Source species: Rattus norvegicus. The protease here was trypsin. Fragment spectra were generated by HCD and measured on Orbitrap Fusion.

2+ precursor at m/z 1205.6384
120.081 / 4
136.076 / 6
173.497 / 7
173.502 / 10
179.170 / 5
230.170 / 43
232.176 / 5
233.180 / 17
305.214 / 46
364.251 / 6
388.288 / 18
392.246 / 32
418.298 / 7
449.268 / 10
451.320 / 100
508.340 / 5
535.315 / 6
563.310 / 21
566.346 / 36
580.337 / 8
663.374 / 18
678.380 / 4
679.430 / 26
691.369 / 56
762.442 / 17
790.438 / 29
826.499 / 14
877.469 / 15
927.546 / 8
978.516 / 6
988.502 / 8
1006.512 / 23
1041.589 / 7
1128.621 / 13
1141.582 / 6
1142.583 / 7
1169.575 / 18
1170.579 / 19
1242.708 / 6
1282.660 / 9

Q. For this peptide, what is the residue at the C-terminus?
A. Residue: lysine (K).

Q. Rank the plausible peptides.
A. (+304.21)-SGNQVSEYISNTFLDK(+304.21)
Estimated confidence: 0.99

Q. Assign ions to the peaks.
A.
* 451.320 = y1
* 566.346 = y2
* 679.430 = y3
* 826.499 = y4
* 927.546 = y5
* 1041.589 = y6
* 1128.621 = y7
* 392.246 = b1
* 449.268 = b2
* 563.310 = b3
* 691.369 = b4
* 790.438 = b5
* 877.469 = b6
* 1006.512 = b7
* 1169.575 = b8
* 1282.660 = b9
* 988.502 = b7-18
* 364.251 = a1
* 535.315 = a3
* 663.374 = a4
* 762.442 = a5
* 978.516 = a7
* 1141.582 = a8
* 120.081 = F immonium
* 136.076 = Y immonium
* 305.214 = intact tag
* 1142.583 = a8 isotope
* 1170.579 = b8 isotope

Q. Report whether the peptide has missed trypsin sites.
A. None present.

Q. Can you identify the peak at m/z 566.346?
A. The identity of the m/z 566.346 peak is y2: the last 2 residues (DK), charge 1+.